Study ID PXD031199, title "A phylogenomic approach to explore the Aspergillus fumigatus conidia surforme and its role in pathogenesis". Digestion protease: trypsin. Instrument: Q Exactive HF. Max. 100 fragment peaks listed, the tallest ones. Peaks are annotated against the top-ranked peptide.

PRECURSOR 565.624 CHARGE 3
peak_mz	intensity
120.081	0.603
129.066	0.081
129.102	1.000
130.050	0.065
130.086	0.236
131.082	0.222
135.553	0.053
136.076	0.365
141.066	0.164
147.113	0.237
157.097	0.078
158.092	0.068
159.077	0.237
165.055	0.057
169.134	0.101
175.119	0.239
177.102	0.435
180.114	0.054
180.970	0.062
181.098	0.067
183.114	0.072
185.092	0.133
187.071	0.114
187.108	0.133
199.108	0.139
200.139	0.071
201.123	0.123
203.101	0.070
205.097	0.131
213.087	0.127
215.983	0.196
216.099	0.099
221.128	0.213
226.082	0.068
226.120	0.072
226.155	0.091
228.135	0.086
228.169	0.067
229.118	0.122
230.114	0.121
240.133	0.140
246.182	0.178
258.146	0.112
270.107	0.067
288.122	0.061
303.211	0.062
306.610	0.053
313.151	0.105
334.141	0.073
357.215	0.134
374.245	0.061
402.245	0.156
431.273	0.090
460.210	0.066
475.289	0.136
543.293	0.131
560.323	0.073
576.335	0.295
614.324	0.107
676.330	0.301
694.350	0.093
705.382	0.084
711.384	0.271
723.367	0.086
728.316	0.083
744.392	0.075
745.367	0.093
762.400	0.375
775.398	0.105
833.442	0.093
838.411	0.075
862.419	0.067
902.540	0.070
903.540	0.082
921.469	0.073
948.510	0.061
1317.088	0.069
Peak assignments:
* 147.113 = y1
* 246.182 = y2
* 374.245 = y3
* 475.289 = y4
* 576.335 = y5
* 705.382 = y6
* 762.400 = y7
* 833.442 = y8
* 205.097 = b2
* 334.141 = b3
* 676.330 = b6
* 775.398 = b7
* 129.102 = y1-18
* 130.086 = y1-17
* 228.169 = y2-18
* 357.215 = y3-17
* 744.392 = y7-18
* 745.367 = y7-17
* 543.293 = b5-18
* 177.102 = a2
* 216.099 = int(SAG)
* 240.133 = int(VSA-18)
* 258.146 = int(VSA)
* 120.081 = imm. F
Rank 1: GFEKVDVSAGETTQVK (firm)
Monoisotopic mass: 1693.8523 Da; Explained intensity: 48%; Bonds covered: 12 of 15; Neutral mass: 1693.850 Da